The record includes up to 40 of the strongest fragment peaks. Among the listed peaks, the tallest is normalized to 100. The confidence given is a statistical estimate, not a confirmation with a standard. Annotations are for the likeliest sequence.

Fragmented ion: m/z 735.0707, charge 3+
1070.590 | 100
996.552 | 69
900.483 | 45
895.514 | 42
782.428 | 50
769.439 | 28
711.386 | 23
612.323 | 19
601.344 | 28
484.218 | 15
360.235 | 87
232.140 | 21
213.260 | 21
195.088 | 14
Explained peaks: 360.235 [y3], 612.323 [y5], 711.386 [y6], 782.428 [y7], 895.514 [y8], 996.552 [y9], 601.344 [b5], 769.439 [b7], 900.483 [b8], 1070.590 [b10], 195.088 [int GH]
Rank 1: RSMIIPAMLGHTIAVHDGRK
ID confidence: 99%
Close rivals: n/a
Modified residues: none | Elemental formula: C95H163N31O25S2 | Error: +1.1 ppm | Bonds covered: 10 of 19 | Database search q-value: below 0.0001 | Measured neutral mass: 2202.190 Da

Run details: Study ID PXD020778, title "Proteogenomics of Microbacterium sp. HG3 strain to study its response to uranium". Source organism: Microbacterium sp. Experimental condition: strain: HG3. Digestion of the proteins employed trypsin. The instrument in this experiment was Q Exactive HF.